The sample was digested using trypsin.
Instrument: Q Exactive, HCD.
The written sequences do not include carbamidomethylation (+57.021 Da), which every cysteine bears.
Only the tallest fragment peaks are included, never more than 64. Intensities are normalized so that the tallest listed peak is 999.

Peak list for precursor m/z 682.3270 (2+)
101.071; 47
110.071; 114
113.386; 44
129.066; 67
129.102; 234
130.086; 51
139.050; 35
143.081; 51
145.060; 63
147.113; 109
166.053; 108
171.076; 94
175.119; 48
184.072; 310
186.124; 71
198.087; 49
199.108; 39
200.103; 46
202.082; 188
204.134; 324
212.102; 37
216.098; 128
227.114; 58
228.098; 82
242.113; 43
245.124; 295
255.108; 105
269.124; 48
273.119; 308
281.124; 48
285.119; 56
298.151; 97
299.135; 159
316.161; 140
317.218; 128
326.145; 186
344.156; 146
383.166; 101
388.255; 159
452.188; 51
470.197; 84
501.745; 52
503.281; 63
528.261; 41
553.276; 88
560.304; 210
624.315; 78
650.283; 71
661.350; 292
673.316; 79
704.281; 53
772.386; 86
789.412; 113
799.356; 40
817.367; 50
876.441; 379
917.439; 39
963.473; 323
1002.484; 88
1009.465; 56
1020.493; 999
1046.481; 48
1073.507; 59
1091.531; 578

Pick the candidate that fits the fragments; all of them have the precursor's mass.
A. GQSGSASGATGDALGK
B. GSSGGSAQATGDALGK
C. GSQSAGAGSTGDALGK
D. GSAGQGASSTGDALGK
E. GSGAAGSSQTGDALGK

Final answer: E, GSGAAGSSQTGDALGK. Match counts for b and y ions: 11 for A, 8 for B, 11 for C, 12 for D and 16 for E.

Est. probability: 0.99
Fragment assignments:
m/z 101.071: Q immonium
m/z 129.066: int. GA
m/z 129.102: y(1)-H2O
m/z 130.086: y(1)-NH3
m/z 143.081: int. AA
m/z 145.060: b(2)
m/z 147.113: y(1)
m/z 184.072: b(3)-H2O
m/z 186.124: y(2)-H2O
m/z 198.087: int. SQ-H2O
m/z 200.103: int. GAA
m/z 202.082: b(3)
m/z 204.134: y(2)
m/z 216.098: int. SQ
m/z 245.124: a(4)
m/z 255.108: b(4)-H2O
m/z 273.119: b(4)
m/z 316.161: a(5)
m/z 317.218: y(3)
m/z 326.145: b(5)-H2O
m/z 344.156: b(5)
m/z 383.166: b(6)-H2O
m/z 388.255: y(4)
m/z 470.197: b(7)-H2O
m/z 501.745: y(11)-H2O²⁺
m/z 503.281: y(5)
m/z 560.304: y(6)
m/z 661.350: y(7)
m/z 673.316: p-H2O²⁺
m/z 772.386: y(8)-NH3
m/z 789.412: y(8)
m/z 876.441: y(9)
m/z 963.473: y(10)
m/z 1002.484: y(11)-H2O
m/z 1020.493: y(11)
m/z 1091.531: y(12)